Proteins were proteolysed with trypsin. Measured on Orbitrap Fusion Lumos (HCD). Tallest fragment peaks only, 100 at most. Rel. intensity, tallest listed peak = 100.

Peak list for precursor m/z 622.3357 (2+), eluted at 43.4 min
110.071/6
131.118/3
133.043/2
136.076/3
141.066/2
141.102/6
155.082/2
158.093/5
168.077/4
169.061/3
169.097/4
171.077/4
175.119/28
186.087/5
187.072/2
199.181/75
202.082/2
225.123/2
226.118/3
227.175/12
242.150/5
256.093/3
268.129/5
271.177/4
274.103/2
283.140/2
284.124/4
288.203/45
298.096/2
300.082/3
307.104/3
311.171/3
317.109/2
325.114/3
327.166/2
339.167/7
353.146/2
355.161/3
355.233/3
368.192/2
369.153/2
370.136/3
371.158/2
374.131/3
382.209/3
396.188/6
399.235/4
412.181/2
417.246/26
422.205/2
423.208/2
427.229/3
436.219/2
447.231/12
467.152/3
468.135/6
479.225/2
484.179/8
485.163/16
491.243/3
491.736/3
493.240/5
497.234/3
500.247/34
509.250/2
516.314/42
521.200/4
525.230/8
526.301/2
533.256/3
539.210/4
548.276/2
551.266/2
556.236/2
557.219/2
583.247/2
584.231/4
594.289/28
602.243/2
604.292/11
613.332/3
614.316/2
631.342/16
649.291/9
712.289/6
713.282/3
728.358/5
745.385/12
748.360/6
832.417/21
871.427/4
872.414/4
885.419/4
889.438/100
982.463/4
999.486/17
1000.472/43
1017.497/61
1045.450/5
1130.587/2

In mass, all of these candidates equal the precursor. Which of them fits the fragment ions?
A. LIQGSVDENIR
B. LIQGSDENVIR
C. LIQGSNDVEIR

It's C: LIQGSNDVEIR.

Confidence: almost certain, 99%
Peak identities: 158.093 is y1-NH3 | 175.119 is y1 | 186.087 is internal QG | 199.181 is a2 | 202.082 is internal SN | 227.175 is b2 | 242.150 is internal IQ | 271.177 is y2-NH3 | 288.203 is y2 | 317.109 is internal SND | 355.233 is b3 | 374.131 is internal GSND | 399.235 is y3-H2O | 417.246 is y3 | 436.219 is y8-H2O++ | 500.247 is y9-H2O++ | 509.250 is y9++ | 516.314 is y4 | 613.332 is b6 | 614.316 is y5-NH3 | 631.342 is y5 | 728.358 is b7 | 745.385 is y6 | 832.417 is y7 | 871.427 is y8-H2O | 872.414 is y8-NH3 | 889.438 is y8 | 999.486 is y9-H2O | 1000.472 is y9-NH3 | 1017.497 is y9 | 1130.587 is y10